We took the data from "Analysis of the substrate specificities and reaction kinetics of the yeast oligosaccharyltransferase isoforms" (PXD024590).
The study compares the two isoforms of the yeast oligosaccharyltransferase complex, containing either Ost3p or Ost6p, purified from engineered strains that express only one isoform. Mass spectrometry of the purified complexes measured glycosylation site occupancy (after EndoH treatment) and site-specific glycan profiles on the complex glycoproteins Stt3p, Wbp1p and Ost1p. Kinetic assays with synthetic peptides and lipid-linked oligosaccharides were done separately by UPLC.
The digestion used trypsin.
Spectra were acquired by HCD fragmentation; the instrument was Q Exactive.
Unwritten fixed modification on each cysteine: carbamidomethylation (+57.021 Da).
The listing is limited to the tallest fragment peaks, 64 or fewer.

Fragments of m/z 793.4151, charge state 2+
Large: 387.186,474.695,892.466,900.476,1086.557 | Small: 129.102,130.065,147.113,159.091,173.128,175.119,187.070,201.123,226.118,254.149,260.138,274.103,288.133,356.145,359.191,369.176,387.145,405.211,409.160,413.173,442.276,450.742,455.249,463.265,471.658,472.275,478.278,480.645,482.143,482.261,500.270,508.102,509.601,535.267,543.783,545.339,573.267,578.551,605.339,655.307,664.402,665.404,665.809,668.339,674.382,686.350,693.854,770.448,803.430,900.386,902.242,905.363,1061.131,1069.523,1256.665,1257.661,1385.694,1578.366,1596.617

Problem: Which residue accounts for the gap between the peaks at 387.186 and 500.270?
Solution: That is a gap of 113.084, so it matches leucine or isoleucine (L/I) (residue mass 113.084).

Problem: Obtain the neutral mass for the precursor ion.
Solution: Neutral mass: 1584.816 Da; formula: (m/z − 1.00728) × 2.

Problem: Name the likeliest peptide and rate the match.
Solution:
1. ISEGIWPEEIKER, probability 99%

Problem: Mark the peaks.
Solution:
175.119 → y1 +R
545.339 → y4 +IKE
674.382 → y5 +E
803.430 → y6 +E
900.476 → y7 +P
450.742 → y7 2+
1086.557 → y8 +W
543.783 → y8 2+
1256.665 → y10 +GI
1385.694 → y11 +E
201.123 → b2 +IS
387.186 → b4 +EG
500.270 → b5 +I
686.350 → b6 +W
1069.523 → y8-NH3
535.267 → y8-NH3 2+
369.176 → b4-H2O
482.261 → b5-H2O
668.339 → b6-H2O
173.128 → a2
359.191 → a4
472.275 → a5
187.070 → internal-EG
274.103 → internal-SEG
356.145 → internal-PEE
159.091 → W immonium
1257.661 → y10 M+1

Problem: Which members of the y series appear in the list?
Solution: y1, y4, y5, y6, y7, y8, y10 and y11.

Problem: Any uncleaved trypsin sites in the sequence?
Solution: 1: after K11.

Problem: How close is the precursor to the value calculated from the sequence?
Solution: The calculated value is m/z 793.4147, and the resulting error is +0.6 ppm.

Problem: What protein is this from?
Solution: Dolichyl-diphosphooligosaccharide--protein glycosyltransferase subunit STT3 (STT3, P39007), residues 593 to 605.